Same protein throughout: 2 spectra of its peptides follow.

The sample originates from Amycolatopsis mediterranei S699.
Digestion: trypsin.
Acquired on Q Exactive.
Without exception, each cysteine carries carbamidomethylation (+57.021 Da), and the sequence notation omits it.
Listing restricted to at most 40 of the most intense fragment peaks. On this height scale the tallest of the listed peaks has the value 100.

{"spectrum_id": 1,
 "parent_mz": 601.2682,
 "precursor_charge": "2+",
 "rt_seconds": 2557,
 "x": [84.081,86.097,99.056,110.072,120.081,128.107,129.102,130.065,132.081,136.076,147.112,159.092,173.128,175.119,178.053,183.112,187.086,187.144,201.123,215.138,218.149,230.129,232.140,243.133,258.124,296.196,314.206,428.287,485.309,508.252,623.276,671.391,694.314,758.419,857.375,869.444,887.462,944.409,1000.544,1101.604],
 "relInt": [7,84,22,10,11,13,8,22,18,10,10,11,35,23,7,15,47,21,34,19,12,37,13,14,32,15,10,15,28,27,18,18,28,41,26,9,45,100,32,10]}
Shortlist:
  AWSYADFEGR, 99%
Marked peaks: imm F 120.081, imm Y 136.076, imm W 159.092, y1+ 175.119, a2+ 230.129, y2+ 232.140, b2+ 258.124, y4+ 508.252, y5+ 623.276, y6+ 694.314, y7+ 857.375, y8+ 944.409
Likely also present: VTIESWGPIAK, charge 2, m/z 600.83; its peaks: y1+ 147.112, b2+ 201.123, y2+ 218.149, b3+ 314.206, y4+ 428.287, y5+ 485.309, y7+ 758.419, y8+ 887.462, y9+ 1000.544

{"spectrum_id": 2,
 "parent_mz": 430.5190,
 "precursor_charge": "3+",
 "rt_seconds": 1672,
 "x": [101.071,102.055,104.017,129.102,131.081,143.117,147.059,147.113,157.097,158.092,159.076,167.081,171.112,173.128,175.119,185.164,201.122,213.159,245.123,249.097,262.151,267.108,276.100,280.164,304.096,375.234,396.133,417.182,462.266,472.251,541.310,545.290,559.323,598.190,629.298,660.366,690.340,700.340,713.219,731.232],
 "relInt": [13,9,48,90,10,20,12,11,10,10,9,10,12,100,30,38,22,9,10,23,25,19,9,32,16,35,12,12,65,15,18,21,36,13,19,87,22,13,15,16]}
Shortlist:
  EHM(+15.99)SDDPSISR, 99%
Marked peaks: a1+ 102.055, y1-NH3+ 158.092, y1+ 175.119, y2-NH3+ 245.123, b2-H2O+ 249.097, y2+ 262.151, b2+ 267.108, y5++ 280.164, y3+ 375.234, b3-H2O+ 396.133, y4+ 462.266, y5-H2O+ 541.310, y5+ 559.323, b5-H2O+ 598.190, b6-H2O+ 713.219, b6+ 731.232

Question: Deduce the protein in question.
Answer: Peptidase S10, serine carboxypeptidase (RAM_42055, A0A9R0P5T1).

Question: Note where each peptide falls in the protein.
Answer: EHMSDDPSISR (355-365), AWSYADFEGR (400-409).

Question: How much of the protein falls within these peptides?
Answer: Coverage by residue: 21 of 497 (4%).